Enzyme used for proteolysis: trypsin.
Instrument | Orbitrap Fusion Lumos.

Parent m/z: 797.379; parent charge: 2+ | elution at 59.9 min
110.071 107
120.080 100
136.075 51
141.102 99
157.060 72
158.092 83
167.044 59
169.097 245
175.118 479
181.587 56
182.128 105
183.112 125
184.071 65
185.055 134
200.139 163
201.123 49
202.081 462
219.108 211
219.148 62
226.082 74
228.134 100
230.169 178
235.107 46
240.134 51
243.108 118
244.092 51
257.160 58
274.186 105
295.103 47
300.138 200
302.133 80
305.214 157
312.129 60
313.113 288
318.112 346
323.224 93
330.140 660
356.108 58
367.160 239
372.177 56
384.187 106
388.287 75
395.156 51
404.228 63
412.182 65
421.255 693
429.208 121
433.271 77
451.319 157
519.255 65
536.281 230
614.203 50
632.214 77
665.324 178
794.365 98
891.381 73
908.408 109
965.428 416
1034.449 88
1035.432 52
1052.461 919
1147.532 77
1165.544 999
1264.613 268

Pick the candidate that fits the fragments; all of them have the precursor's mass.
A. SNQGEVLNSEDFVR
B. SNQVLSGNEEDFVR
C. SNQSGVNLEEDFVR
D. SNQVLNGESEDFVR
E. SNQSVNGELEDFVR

Candidate B: SNQVLSGNEEDFVR. Matches (b and y ions) = 8 for A, 14 for B, 9 for C, 11 for D and 8 for E.

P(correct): 0.99
Fragment annotation: 175.118 -> y1+ | 274.186 -> y2+ | 421.255 -> y3+ | 536.281 -> y4+ | 665.324 -> y5+ | 794.365 -> y6+ | 908.408 -> y7+ | 965.428 -> y8+ | 1052.461 -> y9+ | 1165.544 -> y10+ | 1264.613 -> y11+ | 202.081 -> b2+ | 330.140 -> b3+ | 429.208 -> b4+ | 158.092 -> y1-NH3+ | 257.160 -> y2-NH3+ | 404.228 -> y3-NH3+ | 519.255 -> y4-NH3+ | 891.381 -> y7-NH3+ | 1034.449 -> y9-H2O+ | 1035.432 -> y9-NH3+ | 1147.532 -> y10-H2O+ | 184.071 -> b2-H2O+ | 185.055 -> b2-NH3+ | 312.129 -> b3-H2O+ | 313.113 -> b3-NH3+ | 412.182 -> b4-NH3+ | 183.112 -> int. LS-H2O | 200.139 -> int. QV-CO | 201.123 -> int. LS | 226.082 -> int. NE-H2O | 228.134 -> int. QV | 243.108 -> int. NQ | 244.092 -> int. NE | 120.080 -> F immonium